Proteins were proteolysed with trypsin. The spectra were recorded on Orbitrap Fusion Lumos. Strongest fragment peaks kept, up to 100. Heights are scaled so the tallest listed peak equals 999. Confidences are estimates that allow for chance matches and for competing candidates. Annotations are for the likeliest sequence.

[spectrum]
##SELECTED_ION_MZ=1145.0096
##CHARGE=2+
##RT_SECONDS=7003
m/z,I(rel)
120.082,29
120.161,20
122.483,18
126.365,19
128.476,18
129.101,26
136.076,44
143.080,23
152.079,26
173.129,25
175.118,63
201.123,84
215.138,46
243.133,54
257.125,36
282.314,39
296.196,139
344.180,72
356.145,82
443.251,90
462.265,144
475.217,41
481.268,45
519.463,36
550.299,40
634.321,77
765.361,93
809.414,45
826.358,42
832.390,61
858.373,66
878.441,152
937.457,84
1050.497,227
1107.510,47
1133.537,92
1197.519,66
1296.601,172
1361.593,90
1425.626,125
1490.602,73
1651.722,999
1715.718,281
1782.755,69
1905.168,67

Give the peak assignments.
136.08 immonium Y, 173.13 a_2, 175.12 y_1, 201.12 b_2, 296.20 b_3-H2O, 344.18 internal TIE, 356.15 internal PEE, 443.25 b_4, 462.27 y_4, 634.32 y_6, 765.36 y_7, 858.37 y_15++, 878.44 y_8, 1050.50 y_10, 1197.52 y_11, 1425.63 y_13-CH4SO, 1651.72 y_15-CH4SO, 1715.72 y_15

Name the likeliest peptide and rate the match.
VTIEMPEEYM(+15.99)GDIMGDVTSR
Est. probability: 99%
Next best: -